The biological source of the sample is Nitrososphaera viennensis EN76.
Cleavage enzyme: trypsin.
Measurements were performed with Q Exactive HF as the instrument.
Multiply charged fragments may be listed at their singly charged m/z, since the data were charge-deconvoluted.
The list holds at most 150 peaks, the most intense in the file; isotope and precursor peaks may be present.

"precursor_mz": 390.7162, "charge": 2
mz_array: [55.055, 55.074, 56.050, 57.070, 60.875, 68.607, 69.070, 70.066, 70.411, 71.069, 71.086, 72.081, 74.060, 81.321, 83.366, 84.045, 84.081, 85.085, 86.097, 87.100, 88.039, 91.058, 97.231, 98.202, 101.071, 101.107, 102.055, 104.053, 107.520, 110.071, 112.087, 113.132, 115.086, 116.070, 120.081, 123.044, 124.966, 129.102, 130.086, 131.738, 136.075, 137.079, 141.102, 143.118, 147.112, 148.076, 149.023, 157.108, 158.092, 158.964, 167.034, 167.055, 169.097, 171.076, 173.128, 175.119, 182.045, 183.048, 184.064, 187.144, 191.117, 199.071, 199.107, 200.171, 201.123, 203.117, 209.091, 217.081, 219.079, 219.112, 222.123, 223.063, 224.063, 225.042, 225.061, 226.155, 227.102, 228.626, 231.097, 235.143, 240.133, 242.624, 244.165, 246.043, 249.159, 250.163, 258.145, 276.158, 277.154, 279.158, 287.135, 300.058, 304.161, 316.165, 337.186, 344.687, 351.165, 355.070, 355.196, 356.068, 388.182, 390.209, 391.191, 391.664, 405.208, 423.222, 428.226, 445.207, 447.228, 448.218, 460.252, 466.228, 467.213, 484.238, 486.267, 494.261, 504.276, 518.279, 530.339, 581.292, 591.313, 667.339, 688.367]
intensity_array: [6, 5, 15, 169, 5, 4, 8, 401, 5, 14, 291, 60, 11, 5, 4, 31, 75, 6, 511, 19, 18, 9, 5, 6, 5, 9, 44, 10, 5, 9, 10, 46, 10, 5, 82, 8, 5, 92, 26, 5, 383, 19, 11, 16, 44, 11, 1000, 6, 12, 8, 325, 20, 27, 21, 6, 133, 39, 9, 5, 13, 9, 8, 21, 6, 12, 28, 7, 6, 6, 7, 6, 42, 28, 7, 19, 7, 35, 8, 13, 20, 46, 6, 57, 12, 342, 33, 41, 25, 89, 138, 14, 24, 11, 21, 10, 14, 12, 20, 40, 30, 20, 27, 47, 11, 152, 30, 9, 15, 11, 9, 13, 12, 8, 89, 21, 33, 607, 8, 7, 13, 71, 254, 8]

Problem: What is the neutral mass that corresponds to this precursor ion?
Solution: The m/z less the proton mass (1.00728), all multiplied by 2, is 779.418 Da.

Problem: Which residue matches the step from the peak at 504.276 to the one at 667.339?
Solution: Spacing 163.063 -> tyrosine (Y), residue mass 163.063.

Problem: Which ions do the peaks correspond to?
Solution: 504.276 is y5, 86.097 is imm. L/I, 136.075 is imm. Y, 249.159 is a2, 667.339 is y6, 405.208 is b4, 129.102 is y1-H2O, 277.154 is b2, 84.081 is imm. K-NH3, 147.112 is y1, 258.145 is y2-NH3, 250.163 is a2 isotope, 84.045 is imm. Q-NH3, 130.086 is y1-NH3, 486.267 is y5-H2O, 137.079 is imm. Y isotope, 87.100 is imm. L/I isotope, 287.135 is int GTQ, 74.060 is imm. T, 101.107 is imm. K, 85.085 is imm. K-NH3 isotope, 101.071 is imm. Q

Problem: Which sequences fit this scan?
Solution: IYAGTQK
Match probability: 90%
Other contenders: nothing close